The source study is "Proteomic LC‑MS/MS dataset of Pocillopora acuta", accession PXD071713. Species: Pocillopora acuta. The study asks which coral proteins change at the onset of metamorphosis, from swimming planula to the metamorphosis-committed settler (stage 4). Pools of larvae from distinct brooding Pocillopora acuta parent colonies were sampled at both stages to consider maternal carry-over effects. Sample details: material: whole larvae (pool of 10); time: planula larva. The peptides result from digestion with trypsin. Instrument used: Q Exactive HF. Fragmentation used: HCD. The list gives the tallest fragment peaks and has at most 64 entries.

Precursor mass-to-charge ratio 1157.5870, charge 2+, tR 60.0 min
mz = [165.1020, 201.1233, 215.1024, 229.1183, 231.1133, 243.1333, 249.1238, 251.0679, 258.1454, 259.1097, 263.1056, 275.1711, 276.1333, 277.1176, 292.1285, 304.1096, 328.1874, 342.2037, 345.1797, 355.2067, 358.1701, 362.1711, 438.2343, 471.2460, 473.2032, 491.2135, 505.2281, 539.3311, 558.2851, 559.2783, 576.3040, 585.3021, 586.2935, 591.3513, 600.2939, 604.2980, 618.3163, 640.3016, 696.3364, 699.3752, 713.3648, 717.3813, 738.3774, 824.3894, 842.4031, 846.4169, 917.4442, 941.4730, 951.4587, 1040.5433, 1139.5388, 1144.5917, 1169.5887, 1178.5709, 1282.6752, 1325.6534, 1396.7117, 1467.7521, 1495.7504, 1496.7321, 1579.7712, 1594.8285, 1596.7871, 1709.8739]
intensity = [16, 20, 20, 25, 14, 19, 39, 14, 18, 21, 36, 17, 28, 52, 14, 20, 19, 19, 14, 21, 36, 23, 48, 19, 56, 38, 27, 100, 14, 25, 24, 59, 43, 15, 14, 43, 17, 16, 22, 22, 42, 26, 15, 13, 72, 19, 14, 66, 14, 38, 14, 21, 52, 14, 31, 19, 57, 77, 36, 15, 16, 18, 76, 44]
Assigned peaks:
275.1711	y2 +QK
438.2343	y3 +Y
585.3021	y4 +F
277.1176	b2 +EF
491.2135	b4 +VD
604.2980	b5 +L
717.3813	b6 +L
846.4169	b7 +E
1144.5917	b10 +ANL
258.1454	y2-NH3
696.3364	y5-H2O
1579.7712	y13-H2O
259.1097	b2-H2O
473.2032	b4-H2O
699.3752	b6-H2O
249.1238	a2
576.3040	a5
328.1874	VDL internal
342.2037	DLL internal
362.1711	FVD internal
471.2460	DLLE internal
505.2281	VEEF internal
Proposed peptide: EFVDLLEANLEVVEEFYQK
Probability correct: 90%
Mods: none | Elemental formula: C107H160N22O35 | Error: +7.7 ppm | Backbone bonds with an ion: 9 of 18 | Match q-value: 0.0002 | Observed mass: 2313.159 Da | Order not fixed by the main ion series: E1-F2, V3-D4, A8-L10, E11-E15, Q18-K19